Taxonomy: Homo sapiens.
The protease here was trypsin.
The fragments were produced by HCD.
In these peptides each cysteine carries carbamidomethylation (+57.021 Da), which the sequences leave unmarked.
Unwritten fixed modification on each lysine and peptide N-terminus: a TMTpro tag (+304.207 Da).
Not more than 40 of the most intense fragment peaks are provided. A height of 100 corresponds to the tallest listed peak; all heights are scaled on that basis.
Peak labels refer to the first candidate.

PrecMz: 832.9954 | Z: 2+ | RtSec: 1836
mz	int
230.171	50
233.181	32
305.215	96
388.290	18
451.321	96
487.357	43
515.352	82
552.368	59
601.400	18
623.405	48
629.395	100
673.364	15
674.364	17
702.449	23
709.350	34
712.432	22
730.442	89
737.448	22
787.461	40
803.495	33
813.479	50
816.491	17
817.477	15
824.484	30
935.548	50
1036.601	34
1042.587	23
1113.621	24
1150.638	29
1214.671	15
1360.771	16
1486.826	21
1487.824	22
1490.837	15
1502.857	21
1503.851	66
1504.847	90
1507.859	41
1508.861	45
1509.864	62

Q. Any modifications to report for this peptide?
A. Modifications to report: none.

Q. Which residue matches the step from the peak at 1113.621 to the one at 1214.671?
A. The residue mass of threonine (T) is 101.048, which matches the gap of 101.050.

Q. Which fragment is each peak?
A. y1 (451.32), y2 (552.37), y3 (623.41), y4 (737.45), y6 (935.55), y7 (1036.60), y8 (1150.64), b2 (515.35), b3 (629.40), b4 (730.44), b7 (1042.59), b8 (1113.62), b9 (1214.67), y5-H2O (816.49), y5-NH3 (817.48), b4-H2O (712.43), b5-H2O (813.48), a2 (487.36), a3 (601.40), a4 (702.45), prec-NH3^2 (824.48), tag ion (305.22)

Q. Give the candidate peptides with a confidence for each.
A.
1. PLNTTPNATK - 0.99

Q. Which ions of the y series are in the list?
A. y1, y2, y3, y4, y6, y7 and y8.

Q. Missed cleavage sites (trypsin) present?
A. Missed cleavages: none.

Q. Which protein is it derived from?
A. Serine/threonine-protein phosphatase 1 regulatory subunit 10 (PPP1R10, Q96QC0), residues 265 to 274.

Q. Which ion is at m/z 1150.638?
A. Ion: y8. m/z: 1150.638. Corresponds to the last 8 residues (NTTPNATK), charge 1+.